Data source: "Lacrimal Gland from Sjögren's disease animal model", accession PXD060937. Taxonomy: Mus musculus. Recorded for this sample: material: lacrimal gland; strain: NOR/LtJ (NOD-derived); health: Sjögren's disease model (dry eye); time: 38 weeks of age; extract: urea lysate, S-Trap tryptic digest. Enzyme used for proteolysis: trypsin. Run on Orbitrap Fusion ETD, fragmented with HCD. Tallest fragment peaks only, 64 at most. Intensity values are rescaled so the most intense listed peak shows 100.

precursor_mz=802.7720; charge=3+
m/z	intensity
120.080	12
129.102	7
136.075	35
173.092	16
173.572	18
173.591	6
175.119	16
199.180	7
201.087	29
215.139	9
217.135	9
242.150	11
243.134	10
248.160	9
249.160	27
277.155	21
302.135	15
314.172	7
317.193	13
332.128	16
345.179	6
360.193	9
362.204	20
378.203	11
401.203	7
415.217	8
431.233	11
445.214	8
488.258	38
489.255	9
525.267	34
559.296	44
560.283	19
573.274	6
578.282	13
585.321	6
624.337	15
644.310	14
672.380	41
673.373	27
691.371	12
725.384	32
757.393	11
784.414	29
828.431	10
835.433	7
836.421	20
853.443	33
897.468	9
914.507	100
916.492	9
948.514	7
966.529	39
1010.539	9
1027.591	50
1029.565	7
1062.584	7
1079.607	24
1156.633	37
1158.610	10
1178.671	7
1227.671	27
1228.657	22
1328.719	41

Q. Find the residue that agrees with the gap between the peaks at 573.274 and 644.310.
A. The interval measures 71.036 and matches alanine (A), residue mass 71.037.

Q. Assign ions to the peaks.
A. 248.160: y(2) +TK; 362.204: y(3) +N; 525.267: y(4) +Y; 624.337: y(5) +V; 725.384: y(6) +T; 853.443: y(7) +Q; 966.529: y(8) +L; 1079.607: y(9) +L; 1178.671: y(10) +V; 201.087: b(2) +AE; 332.128: b(3) +M; 445.214: b(4) +L; 573.274: b(5) +Q; 644.310: b(6) +A; 757.393: b(7) +L; 828.431: b(8) +A; 129.102: y(1)-H2O; 345.179: y(3)-NH3; 835.433: y(7)-H2O; 836.421: y(7)-NH3; 948.514: y(8)-H2O; 1062.584: y(9)-NH3; 1010.539: b(10)-H2O; 173.092: a(2); 314.172: internal-LEA; 401.203: internal-ASLE; 136.075: imm. Y

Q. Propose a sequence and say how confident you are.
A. AEMLQALASLEAVLLQTVYNTK
Confidence: almost certain, 99%

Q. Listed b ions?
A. b2, b3, b4, b5, b6, b7 and b8.

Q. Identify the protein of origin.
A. Basement membrane-specific heparan sulfate proteoglycan core protein (Hspg2, Q05793), residues 680 to 701.

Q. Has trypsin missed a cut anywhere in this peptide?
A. It has none.